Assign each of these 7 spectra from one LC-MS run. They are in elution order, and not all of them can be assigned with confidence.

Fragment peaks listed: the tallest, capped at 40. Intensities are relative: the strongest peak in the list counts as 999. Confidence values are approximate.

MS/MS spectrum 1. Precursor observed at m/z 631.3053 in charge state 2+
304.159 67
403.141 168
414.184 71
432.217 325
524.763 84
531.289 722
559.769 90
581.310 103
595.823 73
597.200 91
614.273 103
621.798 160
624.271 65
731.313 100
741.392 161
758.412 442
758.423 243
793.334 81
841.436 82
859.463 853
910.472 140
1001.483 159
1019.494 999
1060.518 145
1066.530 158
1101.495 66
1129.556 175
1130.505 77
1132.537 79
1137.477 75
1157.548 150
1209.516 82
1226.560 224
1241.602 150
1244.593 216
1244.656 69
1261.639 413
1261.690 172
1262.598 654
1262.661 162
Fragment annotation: nothing assigned
Call: none found

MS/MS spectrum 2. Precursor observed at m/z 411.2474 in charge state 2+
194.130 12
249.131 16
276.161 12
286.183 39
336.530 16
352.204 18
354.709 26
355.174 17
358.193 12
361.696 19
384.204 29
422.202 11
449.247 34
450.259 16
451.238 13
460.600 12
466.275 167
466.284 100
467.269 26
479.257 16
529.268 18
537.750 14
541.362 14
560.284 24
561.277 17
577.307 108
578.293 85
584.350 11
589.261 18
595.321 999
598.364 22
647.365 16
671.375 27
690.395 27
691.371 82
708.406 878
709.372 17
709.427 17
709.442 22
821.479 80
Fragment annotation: nothing assigned
Call: none found

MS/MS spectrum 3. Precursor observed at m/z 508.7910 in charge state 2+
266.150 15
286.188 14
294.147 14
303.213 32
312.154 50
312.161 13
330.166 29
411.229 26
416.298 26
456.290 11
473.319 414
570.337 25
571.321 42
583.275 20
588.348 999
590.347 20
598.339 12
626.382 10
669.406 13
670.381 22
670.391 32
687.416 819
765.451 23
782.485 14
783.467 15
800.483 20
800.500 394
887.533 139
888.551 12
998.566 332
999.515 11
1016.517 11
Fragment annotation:
- y2-NH3, 286.188
- y2, 303.213
- b4, 456.290
- y7, 887.533
Call: EVVKEEKR - weak, 50%

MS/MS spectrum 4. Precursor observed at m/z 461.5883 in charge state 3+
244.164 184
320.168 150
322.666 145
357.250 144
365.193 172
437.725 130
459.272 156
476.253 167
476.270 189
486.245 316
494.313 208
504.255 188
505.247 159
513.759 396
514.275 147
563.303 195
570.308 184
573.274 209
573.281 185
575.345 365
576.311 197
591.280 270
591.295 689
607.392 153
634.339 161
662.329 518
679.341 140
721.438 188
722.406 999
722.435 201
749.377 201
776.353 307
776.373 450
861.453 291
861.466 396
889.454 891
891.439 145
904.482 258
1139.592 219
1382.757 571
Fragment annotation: nothing assigned
Call: no reliable match

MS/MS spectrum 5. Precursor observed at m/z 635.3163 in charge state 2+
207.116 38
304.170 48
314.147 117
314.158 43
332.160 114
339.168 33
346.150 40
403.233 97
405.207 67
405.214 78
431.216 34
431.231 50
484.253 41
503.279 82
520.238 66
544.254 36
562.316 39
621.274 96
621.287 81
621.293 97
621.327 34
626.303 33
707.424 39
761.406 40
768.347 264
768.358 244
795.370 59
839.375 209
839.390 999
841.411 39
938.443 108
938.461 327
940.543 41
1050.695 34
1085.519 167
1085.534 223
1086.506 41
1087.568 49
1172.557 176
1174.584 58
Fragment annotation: nothing assigned
Call: not identified

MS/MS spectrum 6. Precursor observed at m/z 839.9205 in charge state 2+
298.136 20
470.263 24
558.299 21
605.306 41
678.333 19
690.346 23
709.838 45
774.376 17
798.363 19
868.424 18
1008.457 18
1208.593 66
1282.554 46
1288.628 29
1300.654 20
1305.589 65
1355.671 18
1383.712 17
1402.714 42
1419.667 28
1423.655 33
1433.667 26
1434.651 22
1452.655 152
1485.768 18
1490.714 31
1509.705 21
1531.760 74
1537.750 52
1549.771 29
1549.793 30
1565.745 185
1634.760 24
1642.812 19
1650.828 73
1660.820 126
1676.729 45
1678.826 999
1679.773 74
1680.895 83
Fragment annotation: nothing assigned
Call: unassigned

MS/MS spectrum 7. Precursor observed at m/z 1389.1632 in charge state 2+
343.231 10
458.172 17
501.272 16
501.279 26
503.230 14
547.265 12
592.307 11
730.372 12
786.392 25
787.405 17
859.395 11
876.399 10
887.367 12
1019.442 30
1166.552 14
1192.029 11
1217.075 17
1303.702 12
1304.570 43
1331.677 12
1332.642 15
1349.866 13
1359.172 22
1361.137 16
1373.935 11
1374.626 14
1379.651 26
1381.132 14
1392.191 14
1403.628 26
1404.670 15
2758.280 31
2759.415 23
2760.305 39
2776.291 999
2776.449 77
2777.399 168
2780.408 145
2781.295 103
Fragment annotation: nothing assigned
Call: no reliable match

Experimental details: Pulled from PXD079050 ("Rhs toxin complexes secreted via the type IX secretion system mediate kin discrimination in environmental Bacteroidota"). In terms of species, the sample is from Chryseobacterium nematophagum. Overnight culture supernatants were filtered and proteins precipitated with TCA, then digested with trypsin by FASP. Peptides were run by nanoLC on a C18 Aurora column coupled to a timsTOF HT in DDA-PASEF mode. Experimental condition: material: culture supernatant (secreted proteins); time: overnight culture; extract: TCA precipitation. Digested with trypsin. The mass spectrometer used for acquisition was timsTOF HT.